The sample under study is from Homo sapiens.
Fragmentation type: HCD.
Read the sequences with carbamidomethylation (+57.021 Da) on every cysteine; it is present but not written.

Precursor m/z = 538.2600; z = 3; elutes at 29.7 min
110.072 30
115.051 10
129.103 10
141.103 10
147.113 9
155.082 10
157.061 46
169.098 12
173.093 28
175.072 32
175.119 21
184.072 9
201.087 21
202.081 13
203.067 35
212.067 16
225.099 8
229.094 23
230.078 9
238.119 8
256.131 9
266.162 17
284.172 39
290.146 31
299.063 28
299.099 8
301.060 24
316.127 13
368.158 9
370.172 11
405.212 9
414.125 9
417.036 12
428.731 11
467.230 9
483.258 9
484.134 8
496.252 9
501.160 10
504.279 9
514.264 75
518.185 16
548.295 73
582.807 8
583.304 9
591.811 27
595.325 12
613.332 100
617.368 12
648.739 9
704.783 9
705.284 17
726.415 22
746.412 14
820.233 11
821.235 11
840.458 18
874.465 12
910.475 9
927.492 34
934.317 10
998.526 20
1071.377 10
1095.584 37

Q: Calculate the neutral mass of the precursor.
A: A neutral mass of 1611.758 Da follows from (m/z − 1.00728) × 3.

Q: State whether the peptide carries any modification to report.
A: No, nothing to report.

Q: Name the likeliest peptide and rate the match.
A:
  SDNNSPASNIVTEHK | 0.99

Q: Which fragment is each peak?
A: 613.332 y5; 514.264 y4; 548.295 y10²⁺; 284.172 y2; 1095.584 y10; 203.067 b2; 927.492 y8; 175.072 a2; 110.072 Imm-H; 591.811 y11²⁺; 229.094 NN internal; 726.415 y6; 998.526 y9; 840.458 y7; 266.162 y2-H2O; 518.185 b5; 202.081 NS internal; 316.127 NNS internal; 595.325 y5-H2O; 169.098 PA internal; 370.172 NSPA internal; 129.103 y1-H2O; 141.103 PA-CO internal; 501.160 b5-NH3; 147.113 y1; 496.252 y4-H2O; 483.258 PASNI internal; 184.072 NS-H2O internal; 256.131 SPA internal; 414.125 b4-NH3; 583.304 y11-H2O²⁺ 13C; 368.158 TEH internal; 230.078 DN internal; 467.230 VTEH internal; 238.119 SPA-H2O internal; 299.099 b3-H2O; 582.807 y11-H2O²⁺

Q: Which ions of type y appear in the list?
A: y1, y2, y4, y5, y6, y7, y8, y9, y10 and y11.